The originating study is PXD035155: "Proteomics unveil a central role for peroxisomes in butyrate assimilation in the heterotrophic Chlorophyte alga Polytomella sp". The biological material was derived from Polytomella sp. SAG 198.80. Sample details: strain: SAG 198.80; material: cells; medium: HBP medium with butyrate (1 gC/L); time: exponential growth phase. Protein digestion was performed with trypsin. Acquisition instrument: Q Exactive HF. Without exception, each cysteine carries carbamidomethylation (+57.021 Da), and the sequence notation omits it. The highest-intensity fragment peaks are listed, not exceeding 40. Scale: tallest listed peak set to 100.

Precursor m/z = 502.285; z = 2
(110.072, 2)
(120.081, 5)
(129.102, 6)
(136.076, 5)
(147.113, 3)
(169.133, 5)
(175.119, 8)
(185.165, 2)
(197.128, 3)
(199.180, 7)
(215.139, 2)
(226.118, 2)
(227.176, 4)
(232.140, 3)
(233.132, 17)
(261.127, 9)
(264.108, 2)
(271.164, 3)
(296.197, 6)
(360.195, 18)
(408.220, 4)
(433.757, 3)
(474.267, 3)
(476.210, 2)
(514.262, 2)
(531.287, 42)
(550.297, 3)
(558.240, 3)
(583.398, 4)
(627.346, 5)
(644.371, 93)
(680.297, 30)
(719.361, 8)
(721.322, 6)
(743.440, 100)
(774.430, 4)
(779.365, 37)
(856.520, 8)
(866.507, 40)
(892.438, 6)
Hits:
* M[Oxidation]LVIGGLER	99%
Modified residues: oxidation on M1
Calculated monoisotopic mass: 1002.5532 Da
Intensity explained: 61%
Bonds covered: 6 of 8
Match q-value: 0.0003
Protein: Lysine--tRNA ligase (PPAR00522_LOCUS17326, A0A7S0YMZ5)
Location: 365-373
Neutral mass: 1002.555 Da
Stretches of unproven order: G6-E8
Fragment ions: 175.119 [y1+] | 197.128 [b2-CH4SO+] | 233.132 [a2+] | 261.127 [b2+] | 296.197 [b3-CH4SO+] | 360.195 [b3+] | 474.267 [y4+] | 514.262 [y5-NH3+] | 531.287 [y5+] | 627.346 [y6-NH3+] | 644.371 [y6+] | 743.440 [y7+] | 856.520 [y8+]